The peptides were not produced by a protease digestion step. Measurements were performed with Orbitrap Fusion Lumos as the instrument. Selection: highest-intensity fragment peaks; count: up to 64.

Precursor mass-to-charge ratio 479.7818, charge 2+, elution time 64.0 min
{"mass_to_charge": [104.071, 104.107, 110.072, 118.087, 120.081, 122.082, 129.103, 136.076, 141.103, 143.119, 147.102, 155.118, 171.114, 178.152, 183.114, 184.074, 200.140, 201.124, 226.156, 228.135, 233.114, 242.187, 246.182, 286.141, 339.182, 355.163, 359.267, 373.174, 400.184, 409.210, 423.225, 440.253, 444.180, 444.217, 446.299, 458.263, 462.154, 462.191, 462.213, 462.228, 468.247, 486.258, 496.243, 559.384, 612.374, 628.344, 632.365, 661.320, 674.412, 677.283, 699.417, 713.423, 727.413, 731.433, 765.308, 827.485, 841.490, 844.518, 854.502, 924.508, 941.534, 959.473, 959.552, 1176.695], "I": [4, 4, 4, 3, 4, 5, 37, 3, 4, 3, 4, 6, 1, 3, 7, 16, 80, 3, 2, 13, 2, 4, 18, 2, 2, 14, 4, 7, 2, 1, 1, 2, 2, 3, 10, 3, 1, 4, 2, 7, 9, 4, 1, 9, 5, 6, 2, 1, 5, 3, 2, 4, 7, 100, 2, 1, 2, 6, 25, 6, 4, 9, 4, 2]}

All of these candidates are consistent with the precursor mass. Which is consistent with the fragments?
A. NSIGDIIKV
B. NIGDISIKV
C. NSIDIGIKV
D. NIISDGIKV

B - NIGDISIKV. Tally of matched b and y ions: 5 for A, 11 for B, 5 for C and 7 for D.

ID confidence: 99%
Peaks accounted for: y1 118.087, internal IG-CO 143.119, internal IG 171.114, internal IS-H2O 183.114, a2 200.140, internal IS 201.124, b2 228.135, internal IK 242.187, y2 246.182, internal IGD 286.141, y3 359.267, internal GDIS 373.174, b4 400.184, y4 446.299, b5-NH3 496.243, y5 559.384, y6 674.412, y7-H2O 713.423, y7 731.433, y8-NH3 827.485, b8 841.490, y8 844.518